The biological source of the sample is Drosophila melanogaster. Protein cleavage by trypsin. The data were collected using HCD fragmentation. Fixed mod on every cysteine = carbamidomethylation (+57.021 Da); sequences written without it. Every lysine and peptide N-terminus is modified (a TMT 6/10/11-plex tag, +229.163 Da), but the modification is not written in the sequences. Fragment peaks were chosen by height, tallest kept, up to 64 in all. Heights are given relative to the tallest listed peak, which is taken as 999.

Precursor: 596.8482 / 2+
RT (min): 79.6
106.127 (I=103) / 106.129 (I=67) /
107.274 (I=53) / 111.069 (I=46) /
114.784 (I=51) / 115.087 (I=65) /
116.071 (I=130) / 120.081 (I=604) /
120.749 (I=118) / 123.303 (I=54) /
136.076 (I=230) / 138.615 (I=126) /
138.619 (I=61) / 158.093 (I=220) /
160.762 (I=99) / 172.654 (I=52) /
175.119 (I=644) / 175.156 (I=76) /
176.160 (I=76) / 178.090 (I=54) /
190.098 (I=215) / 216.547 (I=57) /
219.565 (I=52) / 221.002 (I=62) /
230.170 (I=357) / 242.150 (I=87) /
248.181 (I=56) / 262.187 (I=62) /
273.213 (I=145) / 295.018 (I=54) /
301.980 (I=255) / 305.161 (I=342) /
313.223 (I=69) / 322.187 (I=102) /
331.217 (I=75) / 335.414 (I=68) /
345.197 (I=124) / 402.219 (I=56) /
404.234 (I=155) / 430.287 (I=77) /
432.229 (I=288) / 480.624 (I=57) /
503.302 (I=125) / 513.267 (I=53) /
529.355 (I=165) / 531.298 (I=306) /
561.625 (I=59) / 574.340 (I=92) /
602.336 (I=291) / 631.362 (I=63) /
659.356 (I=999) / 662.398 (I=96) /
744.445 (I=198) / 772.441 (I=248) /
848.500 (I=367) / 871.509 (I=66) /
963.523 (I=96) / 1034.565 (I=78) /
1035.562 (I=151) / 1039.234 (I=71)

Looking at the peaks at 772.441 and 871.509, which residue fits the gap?
The two peaks differ by 99.068; this matches valine (V), residue mass 99.068.

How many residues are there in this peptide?
9 residues.

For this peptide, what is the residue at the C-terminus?
Arginine [R].

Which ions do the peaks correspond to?
b5 at 659.36; y1 at 175.12; imm(F) at 120.08; y8 at 848.50; intact tag at 230.17; y2-NH3 at 305.16; b3 at 531.30; b4 at 602.34; b2 at 432.23; b6 at 772.44; y1-NH3 at 158.09; y7-NH3 at 744.45; a2 at 404.23; a3 at 503.30; b1 at 345.20; y2 at 322.19; y6 at 662.40; y5-NH3 at 574.34; int AGL at 242.15; b7 at 871.51; a5 at 631.36

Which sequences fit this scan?
DSVAGLVFR
Assignment confidence: very high

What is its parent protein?
LD17611p (U3-55K, Q8MSW9), residues 257 to 265.

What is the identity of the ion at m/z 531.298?
Peak m/z 531.298 -> b3: the first 3 residues (DSV), charge 1+.

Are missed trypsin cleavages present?
No site was missed.

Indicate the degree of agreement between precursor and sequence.
The calculated m/z is 596.8480, so the error is +0.3 ppm.